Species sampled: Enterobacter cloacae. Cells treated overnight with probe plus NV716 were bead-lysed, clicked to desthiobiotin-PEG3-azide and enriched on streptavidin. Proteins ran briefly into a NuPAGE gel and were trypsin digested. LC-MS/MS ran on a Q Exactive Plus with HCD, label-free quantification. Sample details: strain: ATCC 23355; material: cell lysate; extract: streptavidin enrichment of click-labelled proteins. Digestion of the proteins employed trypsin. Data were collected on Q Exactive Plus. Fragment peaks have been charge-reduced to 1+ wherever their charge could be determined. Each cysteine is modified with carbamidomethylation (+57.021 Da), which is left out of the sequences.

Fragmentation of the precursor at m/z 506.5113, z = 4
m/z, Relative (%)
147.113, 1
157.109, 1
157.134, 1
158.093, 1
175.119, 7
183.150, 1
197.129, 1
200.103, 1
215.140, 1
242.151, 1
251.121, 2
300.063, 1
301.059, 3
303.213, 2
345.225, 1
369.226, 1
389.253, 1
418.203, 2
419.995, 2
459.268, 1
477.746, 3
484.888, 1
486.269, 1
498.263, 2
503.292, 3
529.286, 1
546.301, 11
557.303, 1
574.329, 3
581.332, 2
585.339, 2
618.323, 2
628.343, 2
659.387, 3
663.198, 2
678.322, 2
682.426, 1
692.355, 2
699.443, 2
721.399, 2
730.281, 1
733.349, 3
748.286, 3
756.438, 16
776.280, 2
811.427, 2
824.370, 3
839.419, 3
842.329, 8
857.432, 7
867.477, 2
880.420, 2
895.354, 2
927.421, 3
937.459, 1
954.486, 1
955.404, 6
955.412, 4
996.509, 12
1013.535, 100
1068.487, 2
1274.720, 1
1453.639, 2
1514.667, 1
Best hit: MCIHGDQILAQPLGADRK - 0.90
Modifications: only the fixed ones; Formula: C85H143N27O26S2; Calculated mass: 2022.0139 Da; Precursor error: +1.1 ppm; Share of listed intensity explained: 19%; Backbone bonds with an ion: 8 of 17; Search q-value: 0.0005
Identified fragments:
y1 +K: 147.113
y2 +R: 303.213
y5 +GAD: 546.301
y6 +L: 659.387
y7 +P: 756.438
b7: 842.329
b8 +I: 955.412
b9 +L: 1068.487
y8-17: 867.477
a8: 927.421